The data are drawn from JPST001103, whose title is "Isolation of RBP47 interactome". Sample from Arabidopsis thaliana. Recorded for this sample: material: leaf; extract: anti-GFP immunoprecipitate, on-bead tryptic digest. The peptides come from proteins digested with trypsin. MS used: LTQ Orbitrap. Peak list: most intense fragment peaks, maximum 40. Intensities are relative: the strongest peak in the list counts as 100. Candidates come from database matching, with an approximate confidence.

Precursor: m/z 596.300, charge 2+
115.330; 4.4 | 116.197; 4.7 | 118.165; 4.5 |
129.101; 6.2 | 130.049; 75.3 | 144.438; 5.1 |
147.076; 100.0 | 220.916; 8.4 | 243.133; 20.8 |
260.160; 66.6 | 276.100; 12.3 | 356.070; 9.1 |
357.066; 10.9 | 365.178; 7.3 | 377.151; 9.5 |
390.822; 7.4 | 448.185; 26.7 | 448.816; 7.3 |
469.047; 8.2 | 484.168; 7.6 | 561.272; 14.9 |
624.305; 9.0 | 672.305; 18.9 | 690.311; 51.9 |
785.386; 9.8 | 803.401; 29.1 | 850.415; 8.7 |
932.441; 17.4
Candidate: TM[Oxidation]QALEIELQ (0.99)
PTMs: oxidation on M2
Molecular formula: C50H86N12O19S
Monoisotopic mass: 1190.5853 Da
Matched intensity: 81%
Source protein: Keratin, type I cytoskeletal 17 (KRT17, Q04695)
What each peak is:
y1	147.08
y1-NH3	130.05
y2	260.16
b6	690.31
b7	803.40
b4	448.19
y2-NH3	243.13
b6-H2O	672.31
b8	932.44
b5	561.27
internal M[Oxidation]Q	276.10
b7-H2O	785.39
b3	377.15